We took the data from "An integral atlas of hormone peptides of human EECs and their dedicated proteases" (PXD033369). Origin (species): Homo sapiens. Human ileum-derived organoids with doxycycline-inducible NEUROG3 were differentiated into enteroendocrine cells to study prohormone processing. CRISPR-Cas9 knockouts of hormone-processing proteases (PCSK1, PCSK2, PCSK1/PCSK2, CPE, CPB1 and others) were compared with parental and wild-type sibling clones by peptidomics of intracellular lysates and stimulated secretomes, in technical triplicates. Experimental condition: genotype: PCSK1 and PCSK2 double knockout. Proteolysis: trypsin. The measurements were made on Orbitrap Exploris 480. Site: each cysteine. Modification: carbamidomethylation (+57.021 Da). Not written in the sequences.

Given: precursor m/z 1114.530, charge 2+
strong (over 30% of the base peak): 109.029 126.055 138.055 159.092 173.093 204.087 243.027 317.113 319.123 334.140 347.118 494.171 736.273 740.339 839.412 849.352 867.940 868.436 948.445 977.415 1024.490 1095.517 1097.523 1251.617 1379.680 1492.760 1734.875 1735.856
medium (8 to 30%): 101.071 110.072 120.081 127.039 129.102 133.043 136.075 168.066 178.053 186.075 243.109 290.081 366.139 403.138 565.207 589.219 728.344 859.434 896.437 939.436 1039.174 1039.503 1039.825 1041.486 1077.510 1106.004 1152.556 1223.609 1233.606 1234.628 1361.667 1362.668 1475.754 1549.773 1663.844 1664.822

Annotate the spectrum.
ion	m/z
y2	334.140
y3	494.171
y4	565.207
y6	736.273
y7	849.352
y8	977.415
b2	290.081
b6	740.339
b7	839.412
b8	896.437
b9	1024.490
b10	1095.517
b11	1152.556
b12	1251.617
b13	1379.680
b14	1492.760
b15	1549.773
b16	1663.844
b17	1734.875
b17++	867.940
y19-NH3++	1041.486
b10-H2O	1077.510
b12-H2O	1233.606
b13-H2O	1361.667
b13-NH3	1362.668
b14-NH3	1475.754
b17-NH3++	859.434
b18-NH3++	939.436
a8	868.436
precursor-NH3++	1106.004
int(GNA)	243.109
int(CW-CO)	319.123
int(CW)	347.118
int(GNAC)	403.138
immonium Q	101.071
immonium H	110.072
immonium C(cam)	133.043
immonium W	159.092

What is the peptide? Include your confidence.
- ECISIHVGQAGVQIGNACWE: 99%

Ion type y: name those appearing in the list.
y2, y3, y4, y6, y7 and y8.

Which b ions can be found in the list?
b2, b6, b7, b8, b9, b10, b11, b12, b13, b14, b15, b16 and b17.